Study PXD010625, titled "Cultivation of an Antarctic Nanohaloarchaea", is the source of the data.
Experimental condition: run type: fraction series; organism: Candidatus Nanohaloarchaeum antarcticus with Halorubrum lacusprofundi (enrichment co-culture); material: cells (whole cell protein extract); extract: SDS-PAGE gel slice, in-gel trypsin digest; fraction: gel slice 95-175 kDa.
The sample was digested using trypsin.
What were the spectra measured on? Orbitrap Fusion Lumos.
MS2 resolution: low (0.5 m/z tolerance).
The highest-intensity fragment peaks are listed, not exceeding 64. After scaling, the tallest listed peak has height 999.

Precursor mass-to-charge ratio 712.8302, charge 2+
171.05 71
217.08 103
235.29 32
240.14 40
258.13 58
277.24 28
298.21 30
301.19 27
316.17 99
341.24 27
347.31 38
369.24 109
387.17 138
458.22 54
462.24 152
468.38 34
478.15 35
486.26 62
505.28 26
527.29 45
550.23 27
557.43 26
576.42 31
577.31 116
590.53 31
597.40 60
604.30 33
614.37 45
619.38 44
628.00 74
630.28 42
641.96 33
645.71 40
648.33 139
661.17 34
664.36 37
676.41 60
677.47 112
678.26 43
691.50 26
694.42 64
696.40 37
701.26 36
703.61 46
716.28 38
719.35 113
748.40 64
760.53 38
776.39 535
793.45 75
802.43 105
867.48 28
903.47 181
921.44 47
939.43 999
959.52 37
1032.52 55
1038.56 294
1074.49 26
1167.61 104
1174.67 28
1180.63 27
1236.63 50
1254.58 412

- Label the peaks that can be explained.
  y4 (462.24), y5 (577.31), y6 (648.33), y7 (719.35), y8 (776.39), y9 (939.43), y10 (1038.56), y11 (1167.61), y12 (1254.58), y12++ (628.00), y13++ (677.47), b2 (171.05), b4 (387.17), b5 (486.26), y6-H2O (630.28), y7-H2O (701.26), y9-H2O (921.44), y12-H2O (1236.63), b3-H2O (240.14), b4-H2O (369.24), b5-H2O (468.38), a5 (458.22)

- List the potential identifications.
  AVSEVYGAADGEEK, probability 0.99